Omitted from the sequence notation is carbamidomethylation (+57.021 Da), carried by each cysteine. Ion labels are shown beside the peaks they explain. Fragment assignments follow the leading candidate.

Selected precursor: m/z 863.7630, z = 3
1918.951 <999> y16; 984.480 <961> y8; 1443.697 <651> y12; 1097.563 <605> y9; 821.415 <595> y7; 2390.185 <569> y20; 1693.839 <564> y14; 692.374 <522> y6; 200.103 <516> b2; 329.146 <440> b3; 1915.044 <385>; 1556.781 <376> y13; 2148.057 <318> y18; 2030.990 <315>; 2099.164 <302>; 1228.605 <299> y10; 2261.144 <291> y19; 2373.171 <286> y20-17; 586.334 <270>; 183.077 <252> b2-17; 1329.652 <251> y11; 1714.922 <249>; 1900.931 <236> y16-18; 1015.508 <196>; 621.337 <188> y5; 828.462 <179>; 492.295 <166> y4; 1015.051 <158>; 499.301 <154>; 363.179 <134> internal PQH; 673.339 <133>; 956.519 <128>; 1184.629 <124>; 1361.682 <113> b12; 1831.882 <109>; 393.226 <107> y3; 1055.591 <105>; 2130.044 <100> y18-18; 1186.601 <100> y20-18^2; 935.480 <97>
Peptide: AQELTQPQHINTMLYEAEVFAR (0.99)
Mods: none | Molecular formula: C114H177N31O36S | Monoisotopic mass: 2588.2693 Da | Matched intensity: 77% | Neutral mass: 2588.267 Da | Residues whose order the peaks leave open: A1-Q2, T5-Q6, P7-Q8, F20-R22

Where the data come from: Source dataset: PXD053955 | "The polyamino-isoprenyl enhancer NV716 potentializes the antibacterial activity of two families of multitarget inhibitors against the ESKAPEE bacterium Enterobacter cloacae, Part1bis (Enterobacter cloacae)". Sample from Enterobacter cloacae. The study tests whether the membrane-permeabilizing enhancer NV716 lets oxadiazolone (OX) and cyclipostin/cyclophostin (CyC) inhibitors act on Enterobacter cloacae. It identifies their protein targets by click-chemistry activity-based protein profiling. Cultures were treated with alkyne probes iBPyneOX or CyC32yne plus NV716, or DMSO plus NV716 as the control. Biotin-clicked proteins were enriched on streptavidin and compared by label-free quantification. Recorded for this sample: strain: ATCC 23355; material: cell lysate; extract: streptavidin enrichment of click-labelled proteins. The digesting enzyme was trypsin. Mass spectrometer: Q Exactive Plus. Multiply charged fragments may be listed at their singly charged m/z, since the data were charge-deconvoluted.